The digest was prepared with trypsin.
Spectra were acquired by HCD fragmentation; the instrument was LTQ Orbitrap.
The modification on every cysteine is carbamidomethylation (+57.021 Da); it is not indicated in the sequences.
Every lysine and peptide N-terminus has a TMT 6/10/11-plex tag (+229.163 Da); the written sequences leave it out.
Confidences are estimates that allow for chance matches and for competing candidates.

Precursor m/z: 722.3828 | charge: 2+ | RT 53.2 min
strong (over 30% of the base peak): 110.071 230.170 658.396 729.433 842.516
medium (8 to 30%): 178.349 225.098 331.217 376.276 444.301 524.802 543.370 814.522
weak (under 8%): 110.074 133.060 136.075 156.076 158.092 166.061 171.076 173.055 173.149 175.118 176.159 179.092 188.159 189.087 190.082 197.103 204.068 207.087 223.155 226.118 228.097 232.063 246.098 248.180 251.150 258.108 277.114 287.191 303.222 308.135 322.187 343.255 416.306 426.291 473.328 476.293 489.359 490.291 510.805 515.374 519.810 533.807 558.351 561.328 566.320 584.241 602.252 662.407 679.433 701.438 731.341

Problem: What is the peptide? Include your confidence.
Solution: TIVDALHSTSGN
Confidence: 99%
Runners-up: none

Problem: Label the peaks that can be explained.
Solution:
m/z 110.071: immonium H
m/z 133.060: y1
m/z 171.076: internal-ST-H2O
m/z 173.055: y2-NH3
m/z 189.087: internal-ST
m/z 190.082: y2
m/z 197.103: internal-HS-CO
m/z 207.087: internal-HS-H2O
m/z 223.155: internal-LH-CO
m/z 225.098: internal-HS
m/z 230.170: whole tag
m/z 251.150: internal-LH
m/z 277.114: y3
m/z 303.222: a1
m/z 322.187: internal-ALH
m/z 331.217: b1
m/z 416.306: a2
m/z 426.291: b2-H2O
m/z 444.301: b2
m/z 490.291: b7^2
m/z 515.374: a3
m/z 524.802: b8-H2O^2
m/z 533.807: b8^2
m/z 543.370: b3
m/z 584.241: y6-H2O
m/z 602.252: y6
m/z 658.396: b4
m/z 701.438: a5
m/z 729.433: b5
m/z 814.522: a6
m/z 842.516: b6

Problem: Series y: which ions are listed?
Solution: y1, y2, y3 and y6.